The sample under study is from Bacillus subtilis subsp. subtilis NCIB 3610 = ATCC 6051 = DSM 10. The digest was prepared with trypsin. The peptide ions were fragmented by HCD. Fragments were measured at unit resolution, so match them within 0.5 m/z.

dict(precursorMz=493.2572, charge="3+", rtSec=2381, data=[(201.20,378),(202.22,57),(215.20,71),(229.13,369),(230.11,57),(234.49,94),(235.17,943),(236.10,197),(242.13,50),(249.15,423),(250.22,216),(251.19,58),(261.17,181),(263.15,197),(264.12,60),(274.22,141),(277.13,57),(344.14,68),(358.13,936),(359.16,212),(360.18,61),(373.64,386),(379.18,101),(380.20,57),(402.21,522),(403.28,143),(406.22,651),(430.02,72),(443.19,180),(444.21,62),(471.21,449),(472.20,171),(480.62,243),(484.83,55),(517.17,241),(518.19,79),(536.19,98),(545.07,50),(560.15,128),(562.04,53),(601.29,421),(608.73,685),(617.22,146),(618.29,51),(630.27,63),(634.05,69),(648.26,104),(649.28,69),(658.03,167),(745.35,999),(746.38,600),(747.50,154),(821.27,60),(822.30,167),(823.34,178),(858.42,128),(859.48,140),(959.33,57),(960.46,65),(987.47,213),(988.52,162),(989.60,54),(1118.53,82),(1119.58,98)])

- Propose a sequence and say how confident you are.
  #1 VYPMEIPMDVRK [very strong, 99%]

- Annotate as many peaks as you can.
  235.17: a2; 249.15: y6^3+; 263.15: b2; 358.13: b6-H2O^2+; 360.18: b3; 373.64: y6^2+ or y9^3+; 402.21: y3; 403.28: y3 iso1; 406.22: y10^3+; 517.17: y4; 518.19: y4 iso1; 560.15: y9^2+; 608.73: y10^2+; 630.27: y5-H2O; 648.26: y5; 745.35: y6; 746.38: y6 iso1; 858.42: y7; 987.47: y8; 988.52: y8 iso1; 1118.53: y9

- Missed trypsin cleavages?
  Missed sites: 1, after R11.

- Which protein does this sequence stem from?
  Uncharacterized protein YtmB (ytmB, O34365), residues 34 to 45.